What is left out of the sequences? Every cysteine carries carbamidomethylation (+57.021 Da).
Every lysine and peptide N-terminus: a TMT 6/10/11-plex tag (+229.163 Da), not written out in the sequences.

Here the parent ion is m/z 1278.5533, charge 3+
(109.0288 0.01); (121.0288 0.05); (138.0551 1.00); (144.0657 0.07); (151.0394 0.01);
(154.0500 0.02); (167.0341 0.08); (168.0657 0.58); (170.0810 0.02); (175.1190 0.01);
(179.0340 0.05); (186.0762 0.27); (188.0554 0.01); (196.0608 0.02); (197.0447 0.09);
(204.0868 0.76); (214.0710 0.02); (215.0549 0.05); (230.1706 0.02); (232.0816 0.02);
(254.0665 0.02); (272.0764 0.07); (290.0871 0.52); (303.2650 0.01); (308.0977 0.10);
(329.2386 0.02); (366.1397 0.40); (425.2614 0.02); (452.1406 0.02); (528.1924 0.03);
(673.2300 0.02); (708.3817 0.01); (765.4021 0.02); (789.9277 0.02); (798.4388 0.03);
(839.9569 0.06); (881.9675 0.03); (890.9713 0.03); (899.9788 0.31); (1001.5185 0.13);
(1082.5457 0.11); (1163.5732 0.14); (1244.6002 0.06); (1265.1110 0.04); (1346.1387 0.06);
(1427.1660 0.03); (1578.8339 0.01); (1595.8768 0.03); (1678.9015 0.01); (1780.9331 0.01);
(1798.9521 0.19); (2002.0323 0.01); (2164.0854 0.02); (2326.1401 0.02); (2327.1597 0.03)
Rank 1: VVN[Glycan:HexNAc4Hex5NeuGc2]STTGPGEHLR via the M+1 peak
Posterior probability: 0.90
Elemental formula: C149[13C]4H251N26[15N]O85
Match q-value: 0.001
Protein: Thrombospondin-1 (Thbs1, P35441)
Neutral mass: 3832.638 Da (M+1 peak)
Residues the ladder does not order: V2-T6, P8-E10, H11-L12
Identified fragments:
(109.0288 0.01) <unknown>; (121.0288 0.05) <unknown>; (138.0551 1.00) <HexNAc fragment oxonium>; (144.0657 0.07) <HexNAc fragment oxonium>; (151.0394 0.01) <unknown>;
(154.0500 0.02) <unknown>; (167.0341 0.08) <unknown>; (168.0657 0.58) <HexNAc-2H2O oxonium>; (170.0810 0.02) <unknown>; (175.1190 0.01) <y1>;
(179.0340 0.05) <unknown>; (186.0762 0.27) <HexNAc-H2O oxonium>; (188.0554 0.01) <unknown>; (196.0608 0.02) <unknown>; (197.0447 0.09) <unknown>;
(204.0868 0.76) <HexNAc oxonium>; (214.0710 0.02) <unknown>; (215.0549 0.05) <unknown>; (230.1706 0.02) <cleaved tag>; (232.0816 0.02) <unknown>;
(254.0665 0.02) <unknown>; (272.0764 0.07) <unknown>; (290.0871 0.52) <NeuGc-H2O oxonium>; (303.2650 0.01) <unknown>; (308.0977 0.10) <NeuGc oxonium>;
(329.2386 0.02) <b1>; (366.1397 0.40) <HexHexNAc oxonium>; (425.2614 0.02) <y3>; (452.1406 0.02) <unknown>; (528.1924 0.03) <Hex2HexNAc oxonium>;
(673.2300 0.02) <unknown>; (708.3817 0.01) <y6>; (765.4021 0.02) <y7>; (789.9277 0.02) <unknown>; (798.4388 0.03) <Y0++>;
(839.9569 0.06) <unknown>; (881.9675 0.03) <unknown>; (890.9713 0.03) <unknown>; (899.9788 0.31) <Y1++>; (1001.5185 0.13) <Y2++>;
(1082.5457 0.11) <Y3++>; (1163.5732 0.14) <Y4++>; (1244.6002 0.06) <Y5++>; (1265.1110 0.04) <unknown>; (1346.1387 0.06) <unknown>;
(1427.1660 0.03) <unknown>; (1578.8339 0.01) <unknown>; (1595.8768 0.03) <Y0>; (1678.9015 0.01) <unknown>; (1780.9331 0.01) <unknown>;
(1798.9521 0.19) <Y1>; (2002.0323 0.01) <Y2>; (2164.0854 0.02) <Y3>; (2326.1401 0.02) <Y4>; (2327.1597 0.03) <Y4 M+1>

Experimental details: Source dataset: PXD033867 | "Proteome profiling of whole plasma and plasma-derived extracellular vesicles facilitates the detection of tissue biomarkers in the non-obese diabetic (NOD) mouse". Organism: Mus musculus. The sample: strain: NOD; fraction: HiRIEF fraction 02. The proteins were cleaved with trypsin. MS/MS on Q Exactive HF, fragmentation by HCD.